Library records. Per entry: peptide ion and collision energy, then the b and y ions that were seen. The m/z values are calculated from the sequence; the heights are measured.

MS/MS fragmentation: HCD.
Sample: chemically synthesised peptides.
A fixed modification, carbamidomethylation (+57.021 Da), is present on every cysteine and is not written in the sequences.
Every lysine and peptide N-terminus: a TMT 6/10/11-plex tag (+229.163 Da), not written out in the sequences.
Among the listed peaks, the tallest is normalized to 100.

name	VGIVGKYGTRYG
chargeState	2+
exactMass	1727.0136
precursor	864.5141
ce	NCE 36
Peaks
329.239/89 <b1>;
386.260/61 <b2>;
395.204/11 <y3>;
496.251/7 <y4>;
499.344/66 <b3>;
506.850/9 <b6^2>;
553.273/18 <y5>;
565.811/9 <y8^2>;
588.381/8 <b7^2>;
598.413/46 <b4>;
615.346/8 <y9^2>;
616.892/9 <b8^2>;
655.434/9 <b5>;
700.398/24 <y11^2>;
716.336/16 <y6>;
745.466/43 <b10^2>;
826.998/15 <b11^2>;
1012.692/11 <b6>;
1130.616/45 <y8>;
1229.684/35 <y9>;
1342.768/11 <y10>;
1399.790/100 <y11>
END

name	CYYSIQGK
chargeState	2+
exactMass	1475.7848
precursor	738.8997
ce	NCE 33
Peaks
376.276/26 <y1>;
390.201/100 <b1>;
433.297/90 <y2>;
553.264/60 <b2>;
561.356/87 <y3>;
674.440/34 <y4>;
716.328/58 <b3>;
761.472/76 <y5>;
803.360/62 <b4>;
916.444/35 <b5>;
924.535/48 <y6>;
1044.502/36 <b6>;
1087.599/47 <y7>;
1101.524/10 <b7>
END

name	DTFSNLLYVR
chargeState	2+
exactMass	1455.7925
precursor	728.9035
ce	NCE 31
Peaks
175.119/94 <y1>;
274.187/10 <y2>;
345.197/69 <b1>;
437.251/15 <y3>;
446.245/26 <b2>;
550.335/11 <y4>;
593.313/21 <b3>;
663.419/9 <y5>;
680.345/17 <b4>;
777.462/10 <y6>;
794.388/88 <b5>;
864.494/29 <y7>;
907.472/99 <b6>;
1011.562/27 <y8>;
1020.556/100 <b7>;
1112.610/83 <y9>;
1183.620/46 <b8>;
1282.688/33 <b9>
END

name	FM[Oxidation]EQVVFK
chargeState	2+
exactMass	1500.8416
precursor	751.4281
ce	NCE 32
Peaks
376.276/87 <y1>;
377.239/49 <b1>;
523.344/100 <y2>;
524.274/11 <b2>;
622.413/59 <y3>;
653.317/15 <b3>;
721.481/32 <y4>;
781.375/22 <b4>;
849.540/27 <y5>;
880.444/25 <b5>;
978.582/23 <y6>;
979.512/28 <b6>;
1125.618/13 <y7>;
1126.580/19 <b7>
END

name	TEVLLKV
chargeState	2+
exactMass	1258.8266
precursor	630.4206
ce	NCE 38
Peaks
331.218/48 <b1>;
460.260/100 <b2>;
475.344/74 <y2>;
559.329/86 <b3>;
571.881/80 <b6^2>;
588.428/69 <y3>;
672.413/97 <b4>;
701.512/63 <y4>;
785.497/72 <b5>;
800.581/45 <y5>;
929.623/38 <y6>
END